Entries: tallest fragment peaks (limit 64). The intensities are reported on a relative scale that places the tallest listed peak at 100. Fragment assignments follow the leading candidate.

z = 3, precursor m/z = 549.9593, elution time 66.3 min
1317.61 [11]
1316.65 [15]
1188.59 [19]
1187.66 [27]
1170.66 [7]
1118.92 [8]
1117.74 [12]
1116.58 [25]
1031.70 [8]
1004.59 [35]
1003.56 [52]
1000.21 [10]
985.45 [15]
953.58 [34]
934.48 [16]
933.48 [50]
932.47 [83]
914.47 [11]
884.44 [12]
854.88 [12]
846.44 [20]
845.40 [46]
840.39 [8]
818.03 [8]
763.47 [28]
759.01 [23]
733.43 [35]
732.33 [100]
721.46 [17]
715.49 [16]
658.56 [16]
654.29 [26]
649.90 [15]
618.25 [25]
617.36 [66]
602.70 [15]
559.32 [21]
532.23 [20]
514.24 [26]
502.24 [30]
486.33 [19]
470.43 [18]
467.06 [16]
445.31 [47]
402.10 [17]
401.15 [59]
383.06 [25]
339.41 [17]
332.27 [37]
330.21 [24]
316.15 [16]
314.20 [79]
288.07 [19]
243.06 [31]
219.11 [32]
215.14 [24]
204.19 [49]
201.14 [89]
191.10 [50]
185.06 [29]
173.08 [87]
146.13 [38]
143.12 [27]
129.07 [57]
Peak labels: 204.19 is y2; 332.27 is y3; 445.31 is y4; 617.36 is y6; 732.33 is y7; 845.40 is y8; 932.47 is y9; 467.06 is y9 2+; 1003.56 is y10; 502.24 is y10 2+; 1116.58 is y11; 1187.66 is y12; 715.49 is y14 2+; 759.01 is y15 2+; 219.11 is b2; 532.23 is b5; 1031.70 is b10; 602.70 is b12 2+; 129.07 is y1-H2O; 914.47 is y9-H2O; 1170.66 is y12-NH3; 514.24 is b5-H2O; 191.10 is a2; 314.20 is y3-H2O or b3-H2O; 649.90 is b13-H2O 2+ or y13-H2O 2+; 1316.65 is b13 or y13; 618.25 is y6 M+1; 733.43 is y7 M+1; 846.44 is y8 M+1; 933.48 is y9 M+1; 1004.59 is y10 M+1; 1117.74 is y11 M+1; 1188.59 is y12 M+1
Best hit: MSIEALASLDGDLKGK 0.99
Mods: none; Elemental formula: C70H122N18O25S; Precursor error: +0.7 ppm; Bonds covered: 12 of 15; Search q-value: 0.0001

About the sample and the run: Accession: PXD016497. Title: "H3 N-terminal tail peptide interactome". Organism of origin: Xenopus laevis. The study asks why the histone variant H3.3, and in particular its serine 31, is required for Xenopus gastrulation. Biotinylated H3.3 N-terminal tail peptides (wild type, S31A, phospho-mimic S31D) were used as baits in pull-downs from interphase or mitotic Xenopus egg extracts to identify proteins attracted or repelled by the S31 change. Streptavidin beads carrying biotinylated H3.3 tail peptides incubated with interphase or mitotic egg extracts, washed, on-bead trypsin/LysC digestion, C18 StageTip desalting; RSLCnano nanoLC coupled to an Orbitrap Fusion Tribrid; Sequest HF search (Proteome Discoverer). Protein cleavage by trypsin. Ions fragmented via HCD. Fragment tolerance: 0.5 m/z.